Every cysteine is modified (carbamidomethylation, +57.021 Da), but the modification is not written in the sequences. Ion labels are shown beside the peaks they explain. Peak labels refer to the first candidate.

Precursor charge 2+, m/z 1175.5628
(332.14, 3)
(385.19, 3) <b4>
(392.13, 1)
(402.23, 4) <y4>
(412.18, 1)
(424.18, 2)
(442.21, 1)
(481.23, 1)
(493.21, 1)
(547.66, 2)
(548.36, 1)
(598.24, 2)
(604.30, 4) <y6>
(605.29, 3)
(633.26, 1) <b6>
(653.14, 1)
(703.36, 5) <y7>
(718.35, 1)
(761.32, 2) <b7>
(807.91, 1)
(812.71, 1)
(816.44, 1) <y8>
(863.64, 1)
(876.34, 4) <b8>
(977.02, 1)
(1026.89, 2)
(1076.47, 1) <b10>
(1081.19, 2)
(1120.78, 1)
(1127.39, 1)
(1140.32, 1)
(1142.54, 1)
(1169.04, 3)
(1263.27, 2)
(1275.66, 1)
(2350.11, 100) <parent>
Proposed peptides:
1) GNNVTM[Oxidation]QDTVTATGQIVSDPASK (prob. 90%)
Molecular formula: C95H160N28O39S | Calculated mass: 2349.1118 Da | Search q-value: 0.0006 | Protein: Outer membrane autotransporter barrel domain protein (Amuc_0687, B2UPY9) | Measured neutral mass: 2349.111 Da | Specificity: one end was not made by the enzyme

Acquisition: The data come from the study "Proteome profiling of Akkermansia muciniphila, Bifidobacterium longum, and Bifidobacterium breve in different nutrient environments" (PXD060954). The material is from Akkermansia muciniphila ATCC BAA-835. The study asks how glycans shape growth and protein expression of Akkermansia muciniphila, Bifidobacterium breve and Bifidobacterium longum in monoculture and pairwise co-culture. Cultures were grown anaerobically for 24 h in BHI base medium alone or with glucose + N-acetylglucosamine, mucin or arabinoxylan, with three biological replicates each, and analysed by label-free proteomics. Recorded for this sample: strain: ATCC BAA-835; treatment: monoculture; medium: BHI base medium; material: cell pellet; time: 24 h. The digest was prepared with trypsin. Which instrument? timsTOF Pro.